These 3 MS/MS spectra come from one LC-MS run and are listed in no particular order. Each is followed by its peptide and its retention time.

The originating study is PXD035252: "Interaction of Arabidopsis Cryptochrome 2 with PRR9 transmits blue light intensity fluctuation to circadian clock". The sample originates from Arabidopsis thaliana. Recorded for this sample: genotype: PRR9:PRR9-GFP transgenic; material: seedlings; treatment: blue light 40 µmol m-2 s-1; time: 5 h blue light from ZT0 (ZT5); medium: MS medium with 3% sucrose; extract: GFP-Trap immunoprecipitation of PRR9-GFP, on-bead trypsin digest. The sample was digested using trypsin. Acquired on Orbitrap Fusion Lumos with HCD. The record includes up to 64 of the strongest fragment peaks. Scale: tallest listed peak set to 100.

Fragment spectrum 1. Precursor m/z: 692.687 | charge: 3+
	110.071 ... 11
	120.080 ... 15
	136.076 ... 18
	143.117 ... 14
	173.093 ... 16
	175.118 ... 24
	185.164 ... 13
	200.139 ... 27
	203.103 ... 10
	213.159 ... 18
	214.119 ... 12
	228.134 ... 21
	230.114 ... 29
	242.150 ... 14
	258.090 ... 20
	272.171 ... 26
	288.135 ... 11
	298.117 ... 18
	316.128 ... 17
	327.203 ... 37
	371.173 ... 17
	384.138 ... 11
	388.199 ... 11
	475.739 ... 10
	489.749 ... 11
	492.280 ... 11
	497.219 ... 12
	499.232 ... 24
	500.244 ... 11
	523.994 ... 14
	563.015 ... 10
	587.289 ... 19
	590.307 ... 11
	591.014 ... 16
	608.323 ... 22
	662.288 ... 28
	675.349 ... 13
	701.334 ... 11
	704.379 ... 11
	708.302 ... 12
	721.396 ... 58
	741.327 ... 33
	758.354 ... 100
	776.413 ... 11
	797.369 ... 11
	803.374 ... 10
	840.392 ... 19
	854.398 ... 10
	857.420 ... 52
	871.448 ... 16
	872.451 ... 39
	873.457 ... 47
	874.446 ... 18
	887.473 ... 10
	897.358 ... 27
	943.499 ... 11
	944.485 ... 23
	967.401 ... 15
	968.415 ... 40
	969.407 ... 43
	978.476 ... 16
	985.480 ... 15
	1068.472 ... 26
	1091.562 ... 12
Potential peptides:
  IQHTQLPC[+57.0215]LQVGNSNRPN: almost certain
Ion assignments: 110.071 is imm H, 230.114 is y2, 242.150 is b2, 371.173 is y7-NH3++, 489.749 is b8++, 499.232 is QLPC[+57.0215] internal, 587.289 is y5, 590.307 is b5-H2O, 608.323 is b5, 701.334 is y6, 704.379 is b6-NH3, 721.396 is b6, 741.327 is y7-NH3, 758.354 is y7, 840.392 is y8-NH3, 857.420 is y8, 978.476 is b8, 985.480 is y9, 1091.562 is b9
Retention time: 56.9 min

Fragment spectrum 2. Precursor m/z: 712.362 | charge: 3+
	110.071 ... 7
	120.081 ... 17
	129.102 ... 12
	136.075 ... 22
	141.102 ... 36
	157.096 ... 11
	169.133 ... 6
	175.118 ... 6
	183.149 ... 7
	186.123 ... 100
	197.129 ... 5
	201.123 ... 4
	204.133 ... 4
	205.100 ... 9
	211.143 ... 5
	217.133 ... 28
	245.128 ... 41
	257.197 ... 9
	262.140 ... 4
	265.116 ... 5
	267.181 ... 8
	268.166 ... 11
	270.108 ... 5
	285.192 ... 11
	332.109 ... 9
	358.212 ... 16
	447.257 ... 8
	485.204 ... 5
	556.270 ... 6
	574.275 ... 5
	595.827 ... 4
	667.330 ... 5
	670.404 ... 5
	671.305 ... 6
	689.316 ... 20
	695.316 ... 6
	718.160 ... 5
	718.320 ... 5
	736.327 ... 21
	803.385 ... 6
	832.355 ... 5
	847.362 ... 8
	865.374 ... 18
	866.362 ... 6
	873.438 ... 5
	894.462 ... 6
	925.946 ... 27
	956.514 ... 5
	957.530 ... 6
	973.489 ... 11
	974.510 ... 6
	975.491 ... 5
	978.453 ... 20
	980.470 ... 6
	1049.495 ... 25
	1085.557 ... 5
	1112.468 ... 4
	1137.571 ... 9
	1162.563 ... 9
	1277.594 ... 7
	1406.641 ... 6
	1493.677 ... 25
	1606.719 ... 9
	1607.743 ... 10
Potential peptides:
  [+57.0215]-KVPFISEDIALEC[+57.0215]EGKDK: highly likely
Ion assignments: 120.081 is imm F, 129.102 is y1-H2O, 169.133 is VP-CO internal, 186.123 is b1, 197.129 is VP internal, 201.123 is IS internal, 217.133 is PF-CO internal, 245.128 is PF internal, 257.197 is a2, 262.140 is y2, 267.181 is b2-H2O, 268.166 is b2-NH3, 285.192 is b2, 332.109 is SED internal, 358.212 is PFI internal, 447.257 is y4, 689.316 is PFISED internal, 695.316 is y12-NH3++, 718.320 is y6-H2O, 736.327 is y6, 847.362 is y7-H2O, 865.374 is y7, 873.438 is b15++, 925.946 is y16++, 973.489 is b8, 975.491 is y17++, 978.453 is y8, 1049.495 is y9, 1162.563 is y10, 1277.594 is y11, 1406.641 is y12, 1493.677 is y13
Retention time: 72.7 min

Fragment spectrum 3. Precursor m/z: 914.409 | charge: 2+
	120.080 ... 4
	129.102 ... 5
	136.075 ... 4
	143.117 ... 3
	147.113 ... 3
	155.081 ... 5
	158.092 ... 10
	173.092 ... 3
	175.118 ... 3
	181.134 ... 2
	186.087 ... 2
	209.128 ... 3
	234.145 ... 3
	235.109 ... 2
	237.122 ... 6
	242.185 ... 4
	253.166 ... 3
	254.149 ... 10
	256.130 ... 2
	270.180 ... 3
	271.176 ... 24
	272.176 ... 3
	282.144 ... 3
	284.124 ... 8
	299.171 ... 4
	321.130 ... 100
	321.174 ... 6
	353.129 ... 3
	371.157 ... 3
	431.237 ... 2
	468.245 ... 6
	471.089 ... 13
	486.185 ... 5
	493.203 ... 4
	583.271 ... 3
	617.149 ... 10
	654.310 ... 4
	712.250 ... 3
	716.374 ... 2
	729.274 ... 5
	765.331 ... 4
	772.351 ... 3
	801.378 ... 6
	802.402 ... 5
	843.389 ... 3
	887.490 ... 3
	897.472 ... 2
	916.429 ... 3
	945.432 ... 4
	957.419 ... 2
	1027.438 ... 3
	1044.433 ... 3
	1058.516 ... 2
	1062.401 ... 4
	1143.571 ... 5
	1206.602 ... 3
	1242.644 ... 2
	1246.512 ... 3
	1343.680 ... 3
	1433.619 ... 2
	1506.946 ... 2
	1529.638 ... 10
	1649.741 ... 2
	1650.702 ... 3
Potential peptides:
  [+57.0215]-QLPGESDQDFADFSSK: highly likely
Ion assignments: 120.080 is imm F, 129.102 is y1-H2O, 147.113 is y1, 158.092 is a1, 186.087 is b1, 234.145 is y2, 271.176 is a2, 282.144 is b2-NH3, 284.124 is PGE internal, 299.171 is b2, 321.174 is y3, 371.157 is PGES internal, 468.245 is y4, 486.185 is PGESD internal, 583.271 is y5, 654.310 is y6, 801.378 is y7, 1027.438 is b9, 1246.512 is y11, 1529.638 is y14
Retention time: 71.6 min